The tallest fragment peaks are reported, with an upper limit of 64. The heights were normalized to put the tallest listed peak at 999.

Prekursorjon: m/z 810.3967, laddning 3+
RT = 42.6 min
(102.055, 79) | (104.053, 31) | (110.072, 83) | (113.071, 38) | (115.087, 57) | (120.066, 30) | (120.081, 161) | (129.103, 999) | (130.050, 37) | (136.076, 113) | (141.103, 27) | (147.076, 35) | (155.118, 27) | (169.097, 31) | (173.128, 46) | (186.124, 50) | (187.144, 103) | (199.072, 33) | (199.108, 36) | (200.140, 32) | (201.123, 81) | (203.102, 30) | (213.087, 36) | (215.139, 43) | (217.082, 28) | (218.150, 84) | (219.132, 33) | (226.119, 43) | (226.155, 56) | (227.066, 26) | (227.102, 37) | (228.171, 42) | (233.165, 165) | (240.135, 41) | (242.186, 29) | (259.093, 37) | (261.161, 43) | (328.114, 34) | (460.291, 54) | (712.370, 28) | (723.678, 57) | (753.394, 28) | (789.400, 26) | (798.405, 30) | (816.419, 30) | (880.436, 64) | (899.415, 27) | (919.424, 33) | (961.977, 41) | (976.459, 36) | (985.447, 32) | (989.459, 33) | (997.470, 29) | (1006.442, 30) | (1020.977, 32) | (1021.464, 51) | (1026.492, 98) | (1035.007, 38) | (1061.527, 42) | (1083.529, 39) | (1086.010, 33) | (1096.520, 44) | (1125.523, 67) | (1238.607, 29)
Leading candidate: FLKAGDSDGDGKIGADEFAAM(ox)VKA
Confidence: good
Modifications: oxidation on M21
Calculated mass: 2428.1580 Da
Intensity explained: 31%
Protein: Parvalbumin (D2KQG1)
Residues: 86-109
Precursor neutral mass: 2428.168 Da
Peak assignments: 218.150 y2; 753.394 y7; 997.470 y9; 1125.523 y11; 1238.607 y12; 712.370 y14^2; 798.405 y16^2; 899.415 y18^2; 985.447 y20^2; 1020.977 y21^2; 723.678 y22^3; 261.161 b2; 460.291 b4; 1006.442 b10; 200.140 y2-18; 201.123 y2-17; 1061.527 y11-64; 789.400 y16-18^2; 186.124 b3-18^2; 233.165 a2; 102.055 imm. E; 104.053 imm. M; 120.081 imm. F

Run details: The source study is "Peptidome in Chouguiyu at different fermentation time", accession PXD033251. The specimen is from Siniperca chuatsi. Conditions of this sample: material: fermented fish (Chouguiyu); treatment: spontaneous fermentation; time: 8 days fermentation; extract: peptide extract (0.01 M HCl, ethanol deproteinised). The spectra come from peptides that were not subjected to protease digestion. Acquisition: HCD on Q Exactive HF.